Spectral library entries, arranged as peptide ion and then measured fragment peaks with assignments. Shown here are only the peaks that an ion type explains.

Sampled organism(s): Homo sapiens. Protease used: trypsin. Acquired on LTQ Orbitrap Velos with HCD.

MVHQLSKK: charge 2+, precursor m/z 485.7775
104.053: 23 "imm. M"
110.071: 84 "imm. H"
129.102: 100 "y1-18"
130.086: 48 "y1-17"
147.112: 57 "y1"
203.120: 82 "a2"
231.115: 9 "b2"
242.149: 11 "internal-QL"
266.124: 34 "internal-HQ"
365.193: 8 "internal-VHQ"
368.174: 30 "b3"
379.207: 10 "internal-HQL"
475.320: 14 "y4"
496.232: 12 "b4"
585.370: 14 "y5-18"
603.380: 27 "y5"
609.314: 14 "b5"
696.348: 10 "b6"
740.441: 49 "y6"
Assignment confidence: very high